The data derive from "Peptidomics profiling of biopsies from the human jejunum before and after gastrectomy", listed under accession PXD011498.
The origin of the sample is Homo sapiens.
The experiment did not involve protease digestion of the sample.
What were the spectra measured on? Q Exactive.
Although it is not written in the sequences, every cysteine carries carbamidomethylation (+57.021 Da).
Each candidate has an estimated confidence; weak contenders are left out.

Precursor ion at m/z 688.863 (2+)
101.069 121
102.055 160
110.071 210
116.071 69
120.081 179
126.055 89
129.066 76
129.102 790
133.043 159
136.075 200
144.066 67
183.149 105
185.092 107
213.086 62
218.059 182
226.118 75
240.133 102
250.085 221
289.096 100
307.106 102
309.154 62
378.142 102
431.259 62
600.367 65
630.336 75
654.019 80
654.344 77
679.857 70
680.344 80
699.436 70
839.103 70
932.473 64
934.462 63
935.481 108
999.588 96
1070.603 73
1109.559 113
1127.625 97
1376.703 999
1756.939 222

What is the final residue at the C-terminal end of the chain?
A, alanine.

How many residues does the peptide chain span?
It contains 13 residues.

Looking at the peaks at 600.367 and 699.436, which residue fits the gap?
A difference of 99.069 is observed; it matches valine (V), residue mass 99.068.

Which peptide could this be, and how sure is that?
[Acetyl]-TSKKLVNSVAGCA (0.99)

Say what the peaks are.
250.09 y(2), 307.11 y(3), 378.14 y(4), 144.07 b(1), 600.37 b(5), 699.44 b(6), 999.59 b(9), 1070.60 b(10), 1127.63 b(11), 289.10 y(3)-H2O, 213.09 b(2)-H2O, 116.07 a(1), 679.86 precursor-H2O++, 680.34 precursor-NH3++, 1376.70 precursor, 133.04 imm C(cam)

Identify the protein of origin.
Triokinase/FMN cyclase (TKFC, Q3LXA3), residues 2 to 14.